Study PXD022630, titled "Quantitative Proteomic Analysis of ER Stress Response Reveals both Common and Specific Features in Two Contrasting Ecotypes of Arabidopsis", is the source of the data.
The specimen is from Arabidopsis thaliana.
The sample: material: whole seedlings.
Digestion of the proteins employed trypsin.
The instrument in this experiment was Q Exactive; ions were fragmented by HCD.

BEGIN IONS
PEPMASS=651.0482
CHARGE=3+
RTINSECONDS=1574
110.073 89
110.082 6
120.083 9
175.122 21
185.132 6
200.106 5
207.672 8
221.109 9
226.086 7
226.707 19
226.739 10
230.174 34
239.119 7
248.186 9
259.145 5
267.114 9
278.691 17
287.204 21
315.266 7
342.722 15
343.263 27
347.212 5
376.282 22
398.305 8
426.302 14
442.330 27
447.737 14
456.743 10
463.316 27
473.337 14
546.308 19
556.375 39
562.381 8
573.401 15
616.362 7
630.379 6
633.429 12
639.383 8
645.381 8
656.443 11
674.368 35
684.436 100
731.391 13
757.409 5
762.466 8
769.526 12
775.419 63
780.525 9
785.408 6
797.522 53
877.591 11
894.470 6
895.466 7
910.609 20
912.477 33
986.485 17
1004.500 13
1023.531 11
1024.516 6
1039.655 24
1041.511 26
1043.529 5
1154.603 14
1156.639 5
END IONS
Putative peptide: [+229.1629]-LVNQLLEHTQAQATR
Probability correct: 99%
Mods: a TMT 6/10/11-plex tag on the N-terminus | Molecular formula: C81[13C]4H144N25[15N]O26 | Calculated mass: 1950.0850 Da | Precursor mass error: +19.4 ppm | Cleavages seen: 12 of 14 | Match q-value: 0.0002 | Species: Arabidopsis thaliana | Observed mass: 1950.123 Da | Order not shown by the fragments: A11-Q12, A13-T14
Matched peaks:
110.073 immonium H
175.122 y1
200.106 internal QA
221.109 internal HT-18
230.174 cleaved tag
239.119 internal HT
259.145 y2-17
267.114 internal EH
315.266 a1
343.263 b1
347.212 y3
442.330 b2
447.737 y8-18(2+)
456.743 y8(2+)
546.308 y5
556.375 b3
630.379 b9-18(2+)
639.383 b9(2+)
656.443 a4
674.368 y6
684.436 b4
757.409 y7-18
769.526 a5
775.419 y7
797.522 b5
894.470 y8-18
895.466 y8-18 M+1
910.609 b6
912.477 y8
1039.655 b7
1154.603 y10
Probably co-isolated: [+229.1629]-GSLEDEGSLAEAVSK[+229.1629], charge 3, m/z 650.70; its peaks: y1 376.282, y2 463.316, y3 562.381, b4 616.362, y4 633.429, b5 731.391, y5 762.466, b8 1004.500